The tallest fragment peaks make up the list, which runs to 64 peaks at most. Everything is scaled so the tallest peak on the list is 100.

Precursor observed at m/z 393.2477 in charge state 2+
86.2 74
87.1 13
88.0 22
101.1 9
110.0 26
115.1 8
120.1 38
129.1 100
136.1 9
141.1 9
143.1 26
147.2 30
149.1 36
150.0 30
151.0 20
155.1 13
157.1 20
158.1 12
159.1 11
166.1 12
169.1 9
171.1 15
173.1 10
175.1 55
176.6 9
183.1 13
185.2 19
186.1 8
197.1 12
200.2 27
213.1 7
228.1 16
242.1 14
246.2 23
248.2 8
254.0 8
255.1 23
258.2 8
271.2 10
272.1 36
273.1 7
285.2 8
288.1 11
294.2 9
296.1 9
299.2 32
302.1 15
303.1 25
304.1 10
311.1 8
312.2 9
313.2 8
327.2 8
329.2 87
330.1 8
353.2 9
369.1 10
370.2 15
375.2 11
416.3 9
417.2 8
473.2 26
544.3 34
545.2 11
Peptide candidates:
1. QLIGQVK, probability 0.40
2. anything else, probability 0.60
Precursor neutral mass: 784.481 Da
Marked peaks: imm(L/I) = 86.2, a1 = 101.1, y1-H2O = 129.1, y1 = 147.2, b2 = 242.1, y2 = 246.2, a3 = 327.2, y6^2+ = 329.2, y5 = 544.3, y5 13C = 545.2

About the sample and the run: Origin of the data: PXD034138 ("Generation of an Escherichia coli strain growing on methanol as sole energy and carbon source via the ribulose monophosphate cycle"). Material from Escherichia coli was analysed. Sample conditions: material: cells. The peptides come from proteins digested with trypsin. Tandem mass spectra were obtained on Orbitrap Fusion Lumos. Fragments were measured at unit resolution, so match them within 0.5 m/z.